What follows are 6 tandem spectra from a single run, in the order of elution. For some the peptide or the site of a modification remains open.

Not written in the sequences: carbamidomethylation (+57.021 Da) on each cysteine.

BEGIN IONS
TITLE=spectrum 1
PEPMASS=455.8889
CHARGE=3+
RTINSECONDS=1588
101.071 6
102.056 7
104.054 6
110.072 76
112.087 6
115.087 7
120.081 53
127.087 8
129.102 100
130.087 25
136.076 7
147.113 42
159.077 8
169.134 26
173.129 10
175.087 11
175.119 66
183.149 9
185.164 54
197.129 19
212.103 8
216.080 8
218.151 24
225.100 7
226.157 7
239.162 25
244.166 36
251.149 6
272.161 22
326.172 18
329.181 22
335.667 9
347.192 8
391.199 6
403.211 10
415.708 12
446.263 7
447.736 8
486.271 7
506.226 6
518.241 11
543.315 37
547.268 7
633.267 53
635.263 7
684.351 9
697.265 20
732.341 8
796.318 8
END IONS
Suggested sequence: KFDDDTTPVEAK
Estimated confidence: 0.99
Theoretical neutral mass: 1364.6460 Da | Observed mass: 1364.645 Da
Annotated peaks: 147.113 (y1); 218.151 (y2); 347.192 (y3); 446.263 (y4); 543.315 (y5); 272.161 (y5 2+); 391.199 (b3); 506.226 (b4); 129.102 (y1-H2O); 130.087 (y1-NH3); 329.181 (y3-H2O); 326.172 (internal-PVE); 102.056 (immonium E); 120.081 (immonium F)

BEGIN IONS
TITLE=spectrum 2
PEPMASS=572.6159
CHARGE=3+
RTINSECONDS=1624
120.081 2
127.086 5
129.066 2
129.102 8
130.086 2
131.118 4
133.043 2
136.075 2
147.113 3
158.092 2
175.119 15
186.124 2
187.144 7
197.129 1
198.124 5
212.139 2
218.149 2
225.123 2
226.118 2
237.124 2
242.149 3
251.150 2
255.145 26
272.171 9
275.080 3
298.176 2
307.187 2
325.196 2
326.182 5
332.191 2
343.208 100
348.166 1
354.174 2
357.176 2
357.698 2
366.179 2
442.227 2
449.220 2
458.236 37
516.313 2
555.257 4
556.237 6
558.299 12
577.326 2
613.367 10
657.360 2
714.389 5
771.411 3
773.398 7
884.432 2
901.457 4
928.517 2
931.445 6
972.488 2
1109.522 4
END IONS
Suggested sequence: LQDIHPDHEDAINAK
Estimated confidence: 0.90
Theoretical neutral mass: 1714.8275 Da | Observed mass: 1714.826 Da
Annotated peaks: 147.113 (y1); 218.149 (y2); 332.191 (y3); 516.313 (y5); 449.220 (y8 2+); 1109.522 (y10); 555.257 (y10 2+); 242.149 (b2); 357.176 (b3); 129.102 (y1-H2O); 130.086 (y1-NH3); 225.123 (b2-NH3)

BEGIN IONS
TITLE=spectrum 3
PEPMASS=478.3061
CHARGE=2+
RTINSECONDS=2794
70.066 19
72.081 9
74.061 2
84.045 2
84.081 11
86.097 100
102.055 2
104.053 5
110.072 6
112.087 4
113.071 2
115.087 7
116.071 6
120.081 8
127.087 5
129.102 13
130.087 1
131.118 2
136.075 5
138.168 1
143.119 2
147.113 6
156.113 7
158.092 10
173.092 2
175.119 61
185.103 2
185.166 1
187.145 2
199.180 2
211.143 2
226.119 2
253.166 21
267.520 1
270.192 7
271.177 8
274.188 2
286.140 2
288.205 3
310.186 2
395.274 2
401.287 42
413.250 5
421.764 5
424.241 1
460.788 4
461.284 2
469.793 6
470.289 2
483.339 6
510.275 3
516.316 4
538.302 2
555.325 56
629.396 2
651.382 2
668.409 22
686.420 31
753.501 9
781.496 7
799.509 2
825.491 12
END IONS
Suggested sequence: RLGDLIIR
Estimated confidence: 0.50
Other contenders: RLGLDIIR (0.45)
Observed mass: 954.598 Da
Annotated peaks for the leading candidate: 175.119 (y1); 288.205 (y2); 401.287 (y3); 629.396 (y5); 686.420 (y6); 799.509 (y7); 270.192 (b2); 555.325 (b5); 668.409 (b6); 781.496 (b7); 158.092 (y1-NH3); 271.177 (y2-NH3); 253.166 (b2-NH3); 310.186 (b3-NH3); 538.302 (b5-NH3); 651.382 (b6-NH3); 753.501 (a7); 469.793 (parent-NH3 2+); 286.140 (internal-LGD); 86.097 (immonium L/I); 112.087 (immonium R-NH3)

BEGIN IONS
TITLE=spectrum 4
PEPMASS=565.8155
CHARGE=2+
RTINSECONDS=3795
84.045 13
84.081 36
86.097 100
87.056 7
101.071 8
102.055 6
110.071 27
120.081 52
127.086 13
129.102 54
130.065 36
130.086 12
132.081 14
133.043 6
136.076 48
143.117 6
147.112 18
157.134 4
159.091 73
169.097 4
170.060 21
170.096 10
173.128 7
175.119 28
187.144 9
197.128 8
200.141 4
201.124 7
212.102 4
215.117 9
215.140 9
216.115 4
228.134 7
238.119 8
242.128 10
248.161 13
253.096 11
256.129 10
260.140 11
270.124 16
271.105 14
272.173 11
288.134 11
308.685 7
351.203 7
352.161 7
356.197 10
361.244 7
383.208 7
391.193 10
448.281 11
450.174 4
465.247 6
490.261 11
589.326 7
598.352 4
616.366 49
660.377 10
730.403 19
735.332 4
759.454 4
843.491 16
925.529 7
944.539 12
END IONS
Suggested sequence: WTLNPASLTK
Estimated confidence: 0.99
Theoretical neutral mass: 1129.6132 Da | Observed mass: 1129.616 Da
Annotated peaks: 147.112 (y1); 248.161 (y2); 361.244 (y3); 448.281 (y4); 616.366 (y6); 308.685 (y6 2+); 730.403 (y7); 843.491 (y8); 944.539 (y9); 288.134 (b2); 129.102 (y1-H2O); 130.086 (y1-NH3); 598.352 (y6-H2O); 270.124 (b2-H2O); 383.208 (b3-H2O); 260.140 (a2); 238.119 (internal-PAS-H2O); 256.129 (internal-PAS); 84.081 (immonium K-NH3); 86.097 (immonium L/I); 87.056 (immonium N); 159.091 (immonium W)

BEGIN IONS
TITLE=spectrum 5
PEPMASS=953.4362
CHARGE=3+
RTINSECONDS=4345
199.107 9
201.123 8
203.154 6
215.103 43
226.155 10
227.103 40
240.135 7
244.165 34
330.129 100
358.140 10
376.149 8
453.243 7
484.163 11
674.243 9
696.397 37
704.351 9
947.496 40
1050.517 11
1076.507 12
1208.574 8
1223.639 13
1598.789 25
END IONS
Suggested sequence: DVDLPEMSNDGSPYDYIGGHPNLQPK
Estimated confidence: 0.90
Theoretical neutral mass: 2857.2865 Da | Observed mass: 2857.287 Da
Annotated peaks: 244.165 (y2); 696.397 (y6); 947.496 (y9); 1223.639 (y11); 1598.789 (y14); 215.103 (b2); 330.129 (b3); 226.155 (y2-H2O); 199.107 (internal-PE-CO); 227.103 (internal-PE); 358.140 (internal-PEM); 376.149 (internal-PYD); 453.243 (internal-PNLQ); 674.243 (internal-PEMSND)

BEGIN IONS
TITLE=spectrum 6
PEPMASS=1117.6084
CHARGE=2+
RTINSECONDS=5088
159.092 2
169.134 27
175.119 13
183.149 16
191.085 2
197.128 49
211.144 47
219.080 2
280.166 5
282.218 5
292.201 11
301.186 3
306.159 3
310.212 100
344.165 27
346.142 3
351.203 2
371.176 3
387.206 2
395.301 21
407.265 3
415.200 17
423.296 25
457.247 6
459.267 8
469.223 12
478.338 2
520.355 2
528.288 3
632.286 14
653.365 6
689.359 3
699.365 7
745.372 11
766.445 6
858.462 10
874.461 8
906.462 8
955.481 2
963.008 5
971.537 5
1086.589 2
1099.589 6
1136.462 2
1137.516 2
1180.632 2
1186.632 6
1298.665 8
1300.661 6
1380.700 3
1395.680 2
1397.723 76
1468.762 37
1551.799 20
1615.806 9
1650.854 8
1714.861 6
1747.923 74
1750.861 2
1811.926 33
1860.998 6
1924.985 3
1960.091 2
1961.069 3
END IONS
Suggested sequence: IPVLPVM[Oxidation]APNSQLLLYYMR
Estimated confidence: 0.99
Theoretical neutral mass: 2233.2003 Da | Observed mass: 2233.202 Da
Annotated peaks: 175.119 (y1); 306.159 (y2); 469.223 (y3); 632.286 (y4); 745.372 (y5); 858.462 (y6); 971.537 (y7); 1099.589 (y8); 1186.632 (y9); 1300.661 (y10); 1397.723 (y11); 699.365 (y11 2+); 1468.762 (y12); 1615.806 (y13); 1714.861 (y14); 1811.926 (y15); 906.462 (y15 2+); 1924.985 (y16); 963.008 (y16 2+); 211.144 (b2); 310.212 (b3); 423.296 (b4); 520.355 (b5); 766.445 (b7); 1380.700 (y11-NH3); 1551.799 (y13-CH4SO); 1747.923 (y15-CH4SO); 874.461 (y15-CH4SO 2+); 1860.998 (y16-CH4SO); 292.201 (b3-H2O); 183.149 (a2); 282.218 (a3); 395.301 (a4); 169.134 (internal-PV-CO); 191.085 (internal-M[Oxidation]A-CO); 197.128 (internal-PV); 219.080 (internal-M[Oxidation]A); 344.165 (internal-PVM[Oxidation]); 407.265 (internal-PVLP); 415.200 (internal-PVM[Oxidation]A); 457.247 (internal-LPVM[Oxidation]); 653.365 (internal-PVLPVM[Oxidation])

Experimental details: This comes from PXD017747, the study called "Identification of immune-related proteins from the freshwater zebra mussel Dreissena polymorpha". Taxonomy: Dreissena polymorpha. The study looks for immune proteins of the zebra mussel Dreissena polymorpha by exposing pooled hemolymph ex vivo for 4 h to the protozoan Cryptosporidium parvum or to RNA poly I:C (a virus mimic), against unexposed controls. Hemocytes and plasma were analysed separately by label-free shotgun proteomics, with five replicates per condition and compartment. Peptides were generated by digestion with trypsin. Instrument for these spectra: Q Exactive HF.